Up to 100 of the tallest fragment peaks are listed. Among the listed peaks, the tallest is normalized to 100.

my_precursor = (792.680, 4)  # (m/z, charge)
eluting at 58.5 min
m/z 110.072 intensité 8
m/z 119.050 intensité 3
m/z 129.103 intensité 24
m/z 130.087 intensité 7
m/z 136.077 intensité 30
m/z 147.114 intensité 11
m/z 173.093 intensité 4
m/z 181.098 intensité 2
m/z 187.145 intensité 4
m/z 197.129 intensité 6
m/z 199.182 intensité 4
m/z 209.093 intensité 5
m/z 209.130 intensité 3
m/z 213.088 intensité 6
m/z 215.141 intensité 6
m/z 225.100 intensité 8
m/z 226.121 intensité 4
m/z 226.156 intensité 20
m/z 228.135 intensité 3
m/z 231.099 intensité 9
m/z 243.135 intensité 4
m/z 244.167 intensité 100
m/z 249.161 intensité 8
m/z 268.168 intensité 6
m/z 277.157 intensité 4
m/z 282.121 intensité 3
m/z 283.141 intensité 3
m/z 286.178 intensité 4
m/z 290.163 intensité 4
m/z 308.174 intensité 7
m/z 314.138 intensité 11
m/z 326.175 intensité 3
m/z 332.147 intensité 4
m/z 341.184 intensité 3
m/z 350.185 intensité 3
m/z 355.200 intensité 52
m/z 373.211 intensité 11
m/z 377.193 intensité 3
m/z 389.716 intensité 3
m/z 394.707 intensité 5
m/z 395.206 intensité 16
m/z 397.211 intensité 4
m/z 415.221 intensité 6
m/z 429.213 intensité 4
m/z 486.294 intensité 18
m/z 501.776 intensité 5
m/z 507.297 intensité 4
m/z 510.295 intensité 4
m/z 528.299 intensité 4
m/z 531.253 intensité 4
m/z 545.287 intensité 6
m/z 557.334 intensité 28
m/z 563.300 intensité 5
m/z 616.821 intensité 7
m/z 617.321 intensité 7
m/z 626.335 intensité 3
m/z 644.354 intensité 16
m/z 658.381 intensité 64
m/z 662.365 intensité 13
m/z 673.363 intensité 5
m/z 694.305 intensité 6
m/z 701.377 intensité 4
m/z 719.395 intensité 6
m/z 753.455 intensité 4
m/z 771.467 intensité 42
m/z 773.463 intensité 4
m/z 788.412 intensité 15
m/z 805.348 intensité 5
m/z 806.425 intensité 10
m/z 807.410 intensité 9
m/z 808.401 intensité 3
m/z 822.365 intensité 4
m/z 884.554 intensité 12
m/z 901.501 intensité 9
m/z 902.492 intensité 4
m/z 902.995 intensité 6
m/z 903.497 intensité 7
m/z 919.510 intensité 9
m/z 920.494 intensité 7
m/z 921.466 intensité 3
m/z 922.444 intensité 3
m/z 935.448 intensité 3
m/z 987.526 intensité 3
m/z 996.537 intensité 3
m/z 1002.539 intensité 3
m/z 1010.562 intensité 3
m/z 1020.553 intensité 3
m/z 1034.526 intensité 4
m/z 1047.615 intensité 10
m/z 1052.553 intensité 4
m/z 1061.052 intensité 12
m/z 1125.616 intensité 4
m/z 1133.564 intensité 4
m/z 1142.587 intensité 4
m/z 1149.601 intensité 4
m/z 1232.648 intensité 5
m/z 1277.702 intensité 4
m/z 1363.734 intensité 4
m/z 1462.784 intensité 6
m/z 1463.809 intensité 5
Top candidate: LGHSPAVGSITETLVQGDKTEYLLTALEPK 99%
Modifications: none; Matched intensity: 82%; From protein: Leucine-rich repeat transmembrane protein FLRT1 (FLRT1, Q9NZU1); Location: 471-500; Neutral mass: 3166.691 Da; Order not fixed by the main ion series: L1-H3, P5-A6, T13-L14, V15-K19
Assignments:
110.072 → immonium H
129.103 → y1-H2O+
130.087 → y1-NH3+
136.077 → immonium Y
147.114 → y1+
173.093 → internal-TA
187.145 → internal-IT-CO
197.129 → internal-IT-H2O
213.088 → internal-TE-H2O
215.141 → internal-IT
225.100 → internal-HS
226.156 → y2-H2O+
228.135 → internal-VQ
231.099 → internal-TE
243.135 → internal-LE
244.167 → y2+
249.161 → internal-YL-CO
268.168 → internal-PAV
277.157 → internal-YL
282.121 → internal-GHS
286.178 → internal-LTA
290.163 → b3-H2O+
308.174 → b3+
314.138 → internal-TET-H2O
332.147 → internal-TET
355.200 → y3-H2O+
373.211 → y3+
377.193 → b4-H2O+
394.707 → b9-H2O++
395.206 → b4+
415.221 → internal-TALE
429.213 → internal-QGDK
486.294 → y4+
501.776 → b11-H2O++
545.287 → b6-H2O+
557.334 → y5+
563.300 → b6+
616.821 → b13-H2O++
617.321 → b13-H2O++ isotope
644.354 → b7-H2O+
658.381 → y6+
662.365 → b7+
673.363 → b14-H2O++
701.377 → b8-H2O+
719.395 → b8+
753.455 → y7-H2O+
771.467 → y7+
806.425 → b9+
884.554 → y8+
901.501 → b10-H2O+
902.995 → y16++
903.497 → y16++ isotope
919.510 → b10+
987.526 → b20-H2O++
996.537 → b20++
1002.539 → b11-H2O+
1020.553 → b11+
1047.615 → y9+
1061.052 → b21++
1142.587 → b22++
1149.601 → b12+
1232.648 → b13-H2O+
1277.702 → y11+
1363.734 → b14+

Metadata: Organism of origin: Homo sapiens. Digestion enzyme: trypsin. Fragmented using HCD.